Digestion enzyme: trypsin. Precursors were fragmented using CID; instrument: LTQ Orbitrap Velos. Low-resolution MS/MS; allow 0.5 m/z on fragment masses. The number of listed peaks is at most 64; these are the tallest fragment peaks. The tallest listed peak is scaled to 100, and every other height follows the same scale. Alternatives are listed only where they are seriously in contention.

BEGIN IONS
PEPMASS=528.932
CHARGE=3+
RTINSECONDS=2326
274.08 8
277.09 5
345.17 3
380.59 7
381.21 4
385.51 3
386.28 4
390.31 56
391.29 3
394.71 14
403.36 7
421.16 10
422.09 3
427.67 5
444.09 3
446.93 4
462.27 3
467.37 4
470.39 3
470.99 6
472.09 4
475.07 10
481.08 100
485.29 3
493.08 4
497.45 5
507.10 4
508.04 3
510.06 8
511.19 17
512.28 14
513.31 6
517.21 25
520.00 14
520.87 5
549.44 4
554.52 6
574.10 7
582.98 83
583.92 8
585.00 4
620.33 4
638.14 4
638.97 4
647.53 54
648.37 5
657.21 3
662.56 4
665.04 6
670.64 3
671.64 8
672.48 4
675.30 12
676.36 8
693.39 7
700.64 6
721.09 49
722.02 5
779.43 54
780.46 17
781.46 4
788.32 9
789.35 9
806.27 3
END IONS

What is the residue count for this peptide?
Residues: 15.

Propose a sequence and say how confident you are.
GSFEGNTIPAVPMHK 99%

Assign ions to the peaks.
274.08: b3-H2O, 390.31: y7++, 394.71: b8-H2O++, 421.16: b4, 422.09: b4 isotope, 481.08: y13+++, 582.98: y11++, 647.53: y12++, 675.30: b7-H2O, 693.39: b7, 721.09: y13++, 779.43: y7, 780.46: y7 isotope, 788.32: b8-H2O, 789.35: b8-NH3